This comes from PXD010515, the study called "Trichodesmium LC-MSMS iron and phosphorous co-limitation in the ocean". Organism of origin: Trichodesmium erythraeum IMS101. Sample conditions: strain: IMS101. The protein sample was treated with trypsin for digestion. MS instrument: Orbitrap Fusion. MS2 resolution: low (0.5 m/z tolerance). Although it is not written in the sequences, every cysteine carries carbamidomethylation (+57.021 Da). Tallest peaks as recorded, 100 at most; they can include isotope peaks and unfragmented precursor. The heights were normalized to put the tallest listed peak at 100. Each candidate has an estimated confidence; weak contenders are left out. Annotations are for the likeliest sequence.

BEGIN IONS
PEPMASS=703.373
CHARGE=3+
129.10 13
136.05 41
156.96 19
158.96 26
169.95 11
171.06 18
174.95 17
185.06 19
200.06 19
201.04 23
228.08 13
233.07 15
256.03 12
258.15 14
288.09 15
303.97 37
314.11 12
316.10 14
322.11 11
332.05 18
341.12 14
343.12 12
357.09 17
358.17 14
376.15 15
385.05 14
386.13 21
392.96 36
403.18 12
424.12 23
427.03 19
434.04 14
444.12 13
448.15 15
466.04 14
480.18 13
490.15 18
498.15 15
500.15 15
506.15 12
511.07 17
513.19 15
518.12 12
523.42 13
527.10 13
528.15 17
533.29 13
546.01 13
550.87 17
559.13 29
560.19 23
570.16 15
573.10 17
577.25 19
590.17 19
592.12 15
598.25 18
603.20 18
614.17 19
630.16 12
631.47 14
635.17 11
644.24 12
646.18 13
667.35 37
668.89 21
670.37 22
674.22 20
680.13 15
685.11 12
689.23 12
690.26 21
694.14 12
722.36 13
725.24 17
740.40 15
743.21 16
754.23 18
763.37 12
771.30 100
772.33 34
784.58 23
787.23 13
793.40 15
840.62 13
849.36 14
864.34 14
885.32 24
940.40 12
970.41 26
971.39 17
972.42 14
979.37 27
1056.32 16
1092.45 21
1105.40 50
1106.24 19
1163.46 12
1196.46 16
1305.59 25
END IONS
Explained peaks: y7 = 771.30; y10 = 1105.40; immonium Y = 136.05; b3-H2O = 303.97; b4 = 392.96; y7 isotope = 772.33; b6-H2O = 559.13; y12 = 1305.59; y8 = 885.32; y5 = 560.19; b7 = 690.26; y6 = 674.22; b6 = 577.25; y10 isotope = 1106.24; b2-H2O = 156.96; y7-NH3 = 754.23; b2 = 174.95; y3-NH3 = 341.12; b5 = 506.15; b3 = 322.11
Candidate: SSFAIALISLGYNPNTTNPK (very high, 99%)
Explained intensity: 31%; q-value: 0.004; Taxon: Trichodesmium erythraeum; Stretches of unproven order: S9-L10, G11-Y12, T16-K20